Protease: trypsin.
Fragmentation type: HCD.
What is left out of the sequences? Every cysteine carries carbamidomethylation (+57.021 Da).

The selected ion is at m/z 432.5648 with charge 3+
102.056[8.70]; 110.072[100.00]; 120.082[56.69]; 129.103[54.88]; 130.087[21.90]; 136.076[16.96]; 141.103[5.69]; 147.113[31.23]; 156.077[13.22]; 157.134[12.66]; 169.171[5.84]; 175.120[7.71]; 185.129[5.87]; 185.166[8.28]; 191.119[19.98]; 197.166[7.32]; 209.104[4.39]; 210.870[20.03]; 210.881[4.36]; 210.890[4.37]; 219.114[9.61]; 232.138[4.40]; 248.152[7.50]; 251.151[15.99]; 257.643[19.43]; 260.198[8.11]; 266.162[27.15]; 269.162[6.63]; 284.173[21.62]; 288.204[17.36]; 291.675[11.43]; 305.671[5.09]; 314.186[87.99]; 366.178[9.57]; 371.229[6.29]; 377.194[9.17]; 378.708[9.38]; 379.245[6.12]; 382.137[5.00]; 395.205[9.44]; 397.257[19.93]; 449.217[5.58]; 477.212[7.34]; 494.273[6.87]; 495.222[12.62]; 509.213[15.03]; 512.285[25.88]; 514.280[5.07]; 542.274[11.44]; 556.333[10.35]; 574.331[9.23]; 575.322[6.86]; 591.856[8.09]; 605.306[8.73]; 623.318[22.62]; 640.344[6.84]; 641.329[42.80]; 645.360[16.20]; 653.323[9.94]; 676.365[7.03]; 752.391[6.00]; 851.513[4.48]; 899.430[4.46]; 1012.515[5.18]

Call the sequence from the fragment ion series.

Neutral precursor mass: 1294.673 Da, from m/z 432.5648 at charge 3+.

Beginning at water plus a proton (19.018), read the y ions from the C-terminus:
y1 147.113: +128.095 = K
y2 284.173: +137.060 = H
y3 397.257: +113.084 = L/I
y4 512.285: +115.028 = a gap consistent with D
y5 641.329: +129.044 = E
Remainder from the last y ion to MH+: 654.35 = a stretch that the mass alone does not identify

The b-ion series, read from the N-terminus, with a start of 1.007 (one proton):
b2 266.162: +265.155 = a gap (could be H + K, in either order)
b3 395.205: +129.043 = E
b4 542.274: +147.069 = F
b? 899.430: +357.156 = a stretch that the mass alone does not identify
b? 1012.515: +113.085 = L/I
Spacing between the final b ion and MH+ minus water: 265.15 = a gap (could be H + K, in either order)

Joining the ladders at b 542.274 and y 641.329: 113.08 = L/I

Partial sequence: <265.155>EFLE<115.028>LHK. Mass does not tell L from I, so L stands for either.

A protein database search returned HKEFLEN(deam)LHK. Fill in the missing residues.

265.155 Da is HK, whose residues add up to 265.154.
115.028 Da is N(deam), whose residues add up to 115.027.
Whole peptide: calculated 1294.667 Da, measured 1294.673.

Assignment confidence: secure, 99%
Fragment ions: y1 +K (147.11); y2 +H (284.17); y3 +L (397.26); y4 +N(deam) (512.29); y5 +E (641.33); b2 +HK (266.16); b3 +E (395.21); b4 +F (542.27); b7 +LEN(deam) (899.43); b8 +L (1012.52); y1-H2O (129.10); y1-NH3 (130.09); y3-H2O (379.25); y4-H2O (494.27); y5-H2O (623.32); b2-H2O (248.15); b3-H2O (377.19); a4 (514.28); internal LH (251.15); internal N(deam)LH (366.18); internal EN(deam)LH (495.22); Imm-E (102.06); Imm-H (110.07); Imm-F (120.08)